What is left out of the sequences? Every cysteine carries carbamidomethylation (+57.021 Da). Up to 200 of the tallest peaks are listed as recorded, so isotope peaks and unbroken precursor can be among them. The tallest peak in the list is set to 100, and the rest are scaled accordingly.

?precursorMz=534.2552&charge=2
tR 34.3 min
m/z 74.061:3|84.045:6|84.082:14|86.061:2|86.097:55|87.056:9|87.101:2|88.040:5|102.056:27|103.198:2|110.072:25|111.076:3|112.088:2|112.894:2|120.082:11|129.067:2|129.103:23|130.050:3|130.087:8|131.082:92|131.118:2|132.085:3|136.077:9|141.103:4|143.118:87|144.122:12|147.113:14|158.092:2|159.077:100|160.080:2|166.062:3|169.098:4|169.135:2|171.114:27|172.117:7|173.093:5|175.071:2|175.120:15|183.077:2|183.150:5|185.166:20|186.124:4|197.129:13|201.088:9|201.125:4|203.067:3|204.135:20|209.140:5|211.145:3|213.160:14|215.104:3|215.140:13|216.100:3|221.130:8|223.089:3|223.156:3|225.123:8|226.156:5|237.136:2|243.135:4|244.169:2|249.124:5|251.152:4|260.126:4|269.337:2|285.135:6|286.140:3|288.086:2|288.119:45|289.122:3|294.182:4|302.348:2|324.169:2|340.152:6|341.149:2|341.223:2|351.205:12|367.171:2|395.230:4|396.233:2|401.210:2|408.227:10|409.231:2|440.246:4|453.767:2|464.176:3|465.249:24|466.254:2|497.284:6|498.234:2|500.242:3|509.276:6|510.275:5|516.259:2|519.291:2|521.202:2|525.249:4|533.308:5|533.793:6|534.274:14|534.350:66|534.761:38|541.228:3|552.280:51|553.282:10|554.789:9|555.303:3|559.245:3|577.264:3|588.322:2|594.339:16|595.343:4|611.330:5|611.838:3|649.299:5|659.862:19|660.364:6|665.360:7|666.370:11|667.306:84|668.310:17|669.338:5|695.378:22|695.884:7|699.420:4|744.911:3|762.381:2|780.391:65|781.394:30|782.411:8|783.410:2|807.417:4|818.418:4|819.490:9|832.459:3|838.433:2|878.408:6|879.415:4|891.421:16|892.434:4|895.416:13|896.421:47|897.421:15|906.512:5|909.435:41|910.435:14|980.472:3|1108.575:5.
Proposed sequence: SAELDSGGFGK - 99%
Chemical formula: C45H70N12O18; Precursor error: +2.6 ppm; Backbone bonds with an ion: 10 of 10; Protein match: Receptor-interacting serine/threonine-protein kinase 1 (RIPK1, Q13546); Observed mass: 1066.496 Da; Order not fixed by the main ion series: none
Peak assignments:
84.05  imm. E-H2O
84.08  imm. K-NH3
86.10  imm. L/I
87.10  imm. L/I isotope
88.04  imm. D
102.06  imm. E
120.08  imm. F
129.10  y1-H2O
130.09  y1-NH3
131.08  a2
132.09  a2 isotope
147.11  y1
159.08  b2
160.08  b2 isotope
173.09  internal AE-CO
175.07  internal DS-CO
183.08  internal AE-H2O
186.12  y2-H2O
201.09  internal AE
203.07  internal DS
204.14  y2
215.14  internal EL-CO
225.12  internal EL-H2O
243.14  internal EL
260.13  a3
288.12  b3
289.12  b3 isotope
351.21  y3
408.23  y4
409.23  y4 isotope
465.25  y5
466.25  y5 isotope
525.25  precursor-H2O++
552.28  y6
553.28  y6 isotope
649.30  y7-H2O
667.31  y7
668.31  y7 isotope
762.38  y8-H2O
780.39  y8
781.39  y8 isotope
891.42  y9-H2O
909.44  y9
910.44  y9 isotope
980.47  y10

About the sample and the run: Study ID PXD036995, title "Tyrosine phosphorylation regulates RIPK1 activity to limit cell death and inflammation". Material from Homo sapiens was analysed. Cleaved with trypsin. Spectra from Orbitrap Fusion, fragmentation method HCD.